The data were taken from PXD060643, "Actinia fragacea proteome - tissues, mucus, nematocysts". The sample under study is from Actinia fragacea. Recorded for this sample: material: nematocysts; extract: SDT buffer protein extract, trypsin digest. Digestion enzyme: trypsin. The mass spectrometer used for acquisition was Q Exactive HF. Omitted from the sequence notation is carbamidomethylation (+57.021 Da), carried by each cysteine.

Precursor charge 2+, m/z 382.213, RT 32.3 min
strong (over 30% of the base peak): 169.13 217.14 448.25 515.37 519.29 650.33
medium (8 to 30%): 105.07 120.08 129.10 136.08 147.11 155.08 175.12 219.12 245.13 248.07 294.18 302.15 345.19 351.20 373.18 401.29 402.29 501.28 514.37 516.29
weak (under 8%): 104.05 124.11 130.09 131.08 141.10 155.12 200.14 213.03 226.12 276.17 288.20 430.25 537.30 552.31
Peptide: IMAPGFK (prob. 0.99)
Elemental formula: C36H58N8O8S
Theoretical neutral mass: 762.4098 Da
Share of listed intensity explained: 59%
Bond coverage: 6 of 6
Protein match: Enoyl-CoA delta isomerase 1, mitochondrial (LOC116295374, A0A6P8HUE9)
Residues: 160-166
Measured neutral mass: 762.411 Da
Residues the ladder does not order: none
Interpreted peaks:
y1	147.11
y2	294.18
y3	351.20
y4	448.25
y5	519.29
y6	650.33
b2	245.13
y1-H2O	129.10
y1-NH3	130.09
y2-H2O	276.17
y4-H2O	430.25
a2	217.14
int. PG	155.08
int. APG	226.12
int. PGF	302.15
int. APGF	373.18
Imm-M	104.05
Imm-F	120.08